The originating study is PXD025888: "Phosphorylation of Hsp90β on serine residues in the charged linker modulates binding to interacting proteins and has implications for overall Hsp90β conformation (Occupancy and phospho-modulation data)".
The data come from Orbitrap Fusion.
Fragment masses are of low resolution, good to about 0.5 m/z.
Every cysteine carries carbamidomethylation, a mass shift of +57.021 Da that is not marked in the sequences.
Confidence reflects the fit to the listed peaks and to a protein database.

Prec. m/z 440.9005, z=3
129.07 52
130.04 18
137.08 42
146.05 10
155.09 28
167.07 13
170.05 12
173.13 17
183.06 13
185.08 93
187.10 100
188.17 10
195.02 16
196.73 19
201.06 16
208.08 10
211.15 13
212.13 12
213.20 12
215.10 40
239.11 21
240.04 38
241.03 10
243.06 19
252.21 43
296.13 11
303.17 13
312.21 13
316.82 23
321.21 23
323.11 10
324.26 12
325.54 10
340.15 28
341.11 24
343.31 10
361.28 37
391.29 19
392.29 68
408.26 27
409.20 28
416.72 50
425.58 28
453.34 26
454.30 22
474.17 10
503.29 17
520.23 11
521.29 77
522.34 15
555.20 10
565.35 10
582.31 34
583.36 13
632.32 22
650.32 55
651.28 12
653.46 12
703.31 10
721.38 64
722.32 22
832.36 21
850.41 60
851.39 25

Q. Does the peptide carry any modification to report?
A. Yes, as follows: a heavy SILAC label on K10 and a heavy SILAC label on R11.

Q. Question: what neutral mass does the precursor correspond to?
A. 1319.680 Da; that is (m/z − 1.00728) times 3.

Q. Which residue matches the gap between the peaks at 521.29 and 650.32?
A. The residue mass of glutamate (E) is 129.04, which matches the gap of 129.03.

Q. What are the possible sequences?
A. QQTLEAEEAK[Label:13C(6)15N(2)]R[Label:13C(6)15N(4)]
Confidence: 0.99
Alternative assignments: -

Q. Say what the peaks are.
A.
- 185.08: y(1)
- 321.21: y(2)
- 392.29: y(3)
- 196.73: y(3)^2
- 521.29: y(4)
- 650.32: y(5)
- 721.38: y(6)
- 361.28: y(6)^2
- 850.41: y(7)
- 167.07: y(1)-H2O
- 303.17: y(2)-H2O
- 503.29: y(4)-H2O
- 239.11: b(2)-H2O
- 240.04: b(2)-NH3
- 340.15: b(3)-H2O
- 582.31: b(5)-H2O
- 522.34: y(4)+i
- 583.36: b(5)-H2O+i
- 651.28: y(5)+i
- 722.32: y(6)+i
- 851.39: y(7)+i